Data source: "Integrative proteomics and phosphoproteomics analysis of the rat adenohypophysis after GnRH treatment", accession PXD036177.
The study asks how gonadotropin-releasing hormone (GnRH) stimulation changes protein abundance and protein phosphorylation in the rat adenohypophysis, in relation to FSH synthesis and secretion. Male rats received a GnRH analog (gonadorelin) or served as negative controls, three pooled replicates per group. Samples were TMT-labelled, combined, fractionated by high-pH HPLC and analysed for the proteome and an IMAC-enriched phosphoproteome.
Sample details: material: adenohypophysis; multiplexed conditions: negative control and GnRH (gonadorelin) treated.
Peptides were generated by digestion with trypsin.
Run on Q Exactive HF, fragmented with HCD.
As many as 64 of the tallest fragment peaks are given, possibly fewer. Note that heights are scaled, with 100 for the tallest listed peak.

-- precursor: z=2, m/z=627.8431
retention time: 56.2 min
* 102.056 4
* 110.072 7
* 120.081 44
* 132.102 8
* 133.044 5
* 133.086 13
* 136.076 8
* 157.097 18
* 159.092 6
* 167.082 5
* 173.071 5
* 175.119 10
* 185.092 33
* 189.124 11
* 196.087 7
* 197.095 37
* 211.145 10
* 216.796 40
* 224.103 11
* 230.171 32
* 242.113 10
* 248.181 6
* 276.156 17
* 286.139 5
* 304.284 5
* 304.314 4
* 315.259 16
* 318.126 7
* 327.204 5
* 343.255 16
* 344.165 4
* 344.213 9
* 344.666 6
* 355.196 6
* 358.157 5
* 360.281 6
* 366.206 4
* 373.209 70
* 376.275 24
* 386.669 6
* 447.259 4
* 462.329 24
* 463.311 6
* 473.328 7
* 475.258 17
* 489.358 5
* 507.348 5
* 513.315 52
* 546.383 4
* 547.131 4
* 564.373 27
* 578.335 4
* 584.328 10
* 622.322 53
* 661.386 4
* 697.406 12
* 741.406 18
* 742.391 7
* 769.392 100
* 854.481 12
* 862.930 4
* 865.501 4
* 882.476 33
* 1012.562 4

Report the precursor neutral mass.
1253.672 Da, which is the difference m/z − 1.00728 multiplied by 2.

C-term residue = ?
Leucine or isoleucine, i.e. L/I.

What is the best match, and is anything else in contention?
(tmt)-NMFFIPSGL - 99%

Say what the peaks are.
y1 132.102; y2 189.124; y3 276.156; y4 373.209; b1 344.213; b2 475.258; b3 622.322; b4 769.392; b5 882.476; y4-H2O 355.196; a2 447.259; a5 854.481; PSG-H2O internal 224.103; PSG internal 242.113; imm. F 120.081; tag ion 230.171

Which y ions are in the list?
y1, y2, y3 and y4.

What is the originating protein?
Constitutive coactivator of peroxisome proliferator-activated receptor gamma (Fam120b, A0A0G2K8J8), residues 129 to 137; number of other genes with the same peptide: 1.

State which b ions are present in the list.
b1, b2, b3, b4 and b5.

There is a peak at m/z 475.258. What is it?
m/z 475.258 is b2: the first 2 residues (NM), charge 1+.